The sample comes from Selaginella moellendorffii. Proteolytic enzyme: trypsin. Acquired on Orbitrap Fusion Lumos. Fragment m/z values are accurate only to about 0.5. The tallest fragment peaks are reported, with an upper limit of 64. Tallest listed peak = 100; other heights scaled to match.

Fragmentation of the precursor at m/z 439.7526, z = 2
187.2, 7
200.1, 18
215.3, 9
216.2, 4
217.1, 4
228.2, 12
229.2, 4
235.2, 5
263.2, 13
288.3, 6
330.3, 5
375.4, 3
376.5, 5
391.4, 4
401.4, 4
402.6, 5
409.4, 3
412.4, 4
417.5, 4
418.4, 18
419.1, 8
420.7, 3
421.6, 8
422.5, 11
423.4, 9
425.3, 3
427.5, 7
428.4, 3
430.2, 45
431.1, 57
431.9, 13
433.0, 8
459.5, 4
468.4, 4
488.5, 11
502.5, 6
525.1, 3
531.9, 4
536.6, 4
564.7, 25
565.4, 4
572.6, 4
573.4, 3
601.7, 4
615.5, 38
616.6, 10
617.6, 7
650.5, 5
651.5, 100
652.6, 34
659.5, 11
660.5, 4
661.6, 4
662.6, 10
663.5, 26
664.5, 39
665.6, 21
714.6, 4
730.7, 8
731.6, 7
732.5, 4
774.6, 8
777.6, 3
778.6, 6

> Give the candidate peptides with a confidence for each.
NLYILDK, probable

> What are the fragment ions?
375.4 = y3, 488.5 = y4, 651.5 = y5, 228.2 = b2, 391.4 = b3, 200.1 = a2, 431.1 = precursor-H2O 2+, 652.6 = y5 isotope

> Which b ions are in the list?
b2 and b3.

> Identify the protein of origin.
Malic enzyme (SELMODRAFT_176472, D8S353), residues 374 to 380 (other genes whose proteins hold it: 1).

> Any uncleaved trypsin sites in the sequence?
It has none.